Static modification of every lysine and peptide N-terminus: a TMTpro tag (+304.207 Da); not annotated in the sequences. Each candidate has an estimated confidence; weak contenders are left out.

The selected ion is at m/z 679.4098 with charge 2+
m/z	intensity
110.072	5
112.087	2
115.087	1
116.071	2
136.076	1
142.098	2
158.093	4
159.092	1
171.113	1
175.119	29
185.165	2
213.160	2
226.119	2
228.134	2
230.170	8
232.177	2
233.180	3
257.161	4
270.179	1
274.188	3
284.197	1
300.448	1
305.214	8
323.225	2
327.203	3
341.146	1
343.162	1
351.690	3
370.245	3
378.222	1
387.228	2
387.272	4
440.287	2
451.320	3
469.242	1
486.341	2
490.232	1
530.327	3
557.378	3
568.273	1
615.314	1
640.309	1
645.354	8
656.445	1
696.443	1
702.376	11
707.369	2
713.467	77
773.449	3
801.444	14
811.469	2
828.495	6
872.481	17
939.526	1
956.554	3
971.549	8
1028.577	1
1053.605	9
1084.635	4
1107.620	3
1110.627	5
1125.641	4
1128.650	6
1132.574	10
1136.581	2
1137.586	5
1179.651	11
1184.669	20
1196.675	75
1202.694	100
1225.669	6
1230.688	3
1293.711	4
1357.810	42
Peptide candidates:
1. PQDGVAVLVR (99%)
Modifications: only the fixed ones; Monoisotopic mass: 1356.8050 Da; Intensity explained: 46%; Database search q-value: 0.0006; Observed mass: 1356.805 Da; Order not fixed by the main ion series: none
Fragment assignments:
ion	m/z
y1+	175.119
y2+	274.188
y3+	387.272
y4+	486.341
y5+	557.378
y6+	656.445
y7+	713.467
y8+	828.495
y9+	956.554
b2+	530.327
b3+	645.354
b4+	702.376
b5+	801.444
b6+	872.481
b7+	971.549
b8+	1084.635
y1-NH3+	158.093
y2-NH3+	257.161
y3-NH3+	370.245
y7-NH3+	696.443
y8-NH3+	811.469
y9-NH3+	939.526
a5+	773.449
parent+	1357.810
int(GVA)	228.134
int(AVL)	284.197
int(GVAV)	327.203
int(DGVA)	343.162
imm R-NH3	112.087
whole tag	305.214

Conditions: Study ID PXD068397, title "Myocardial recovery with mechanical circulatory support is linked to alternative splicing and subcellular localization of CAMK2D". Origin (species): Homo sapiens. The peptides result from digestion with trypsin. Instrument: Q Exactive HF-X. Note that fragments of known charge are reported as if singly charged.